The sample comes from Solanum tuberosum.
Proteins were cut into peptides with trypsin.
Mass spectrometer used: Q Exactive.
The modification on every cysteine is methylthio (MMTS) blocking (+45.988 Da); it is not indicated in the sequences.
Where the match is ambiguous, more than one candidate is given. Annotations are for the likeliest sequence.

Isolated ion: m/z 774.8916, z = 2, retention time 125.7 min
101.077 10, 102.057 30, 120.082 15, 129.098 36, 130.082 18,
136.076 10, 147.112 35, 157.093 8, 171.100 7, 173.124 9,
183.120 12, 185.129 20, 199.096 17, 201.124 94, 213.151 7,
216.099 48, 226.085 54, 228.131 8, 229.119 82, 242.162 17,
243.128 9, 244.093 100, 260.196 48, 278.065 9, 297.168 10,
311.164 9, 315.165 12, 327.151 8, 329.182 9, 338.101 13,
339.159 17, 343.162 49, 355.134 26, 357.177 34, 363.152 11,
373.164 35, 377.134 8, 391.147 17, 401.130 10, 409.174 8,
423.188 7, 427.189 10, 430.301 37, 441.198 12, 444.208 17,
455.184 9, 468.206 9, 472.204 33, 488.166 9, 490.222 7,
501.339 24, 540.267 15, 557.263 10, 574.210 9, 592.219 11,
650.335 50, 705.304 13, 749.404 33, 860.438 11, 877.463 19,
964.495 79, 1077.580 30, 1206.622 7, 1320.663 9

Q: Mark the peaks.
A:
- 147.11: y1
- 260.20: y2
- 430.30: y4
- 501.34: y5
- 650.34: y6
- 749.40: y7
- 877.46: y8
- 964.50: y9
- 1077.58: y10
- 1206.62: y11
- 1320.66: y12
- 229.12: b2
- 343.16: b3
- 472.20: b4
- 860.44: y8-NH3
- 201.12: a2
- 315.17: a3
- 444.21: a4
- 216.10: int SQ
- 244.09: int EN
- 278.07: int CAG
- 329.18: int LSQ
- 357.18: int NEL
- 377.13: int QVC
- 391.15: int CAGI
- 102.06: E immonium

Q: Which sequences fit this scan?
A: VENELSQVCAGILK
Certainty: confident, 99%
Alternatives: -

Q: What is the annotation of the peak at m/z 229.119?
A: The ion b2 gives the peak at m/z 229.119; it corresponds to the first 2 residues (VE), charge 1+.

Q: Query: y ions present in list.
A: y1, y2, y4, y5, y6, y7, y8, y9, y10, y11 and y12.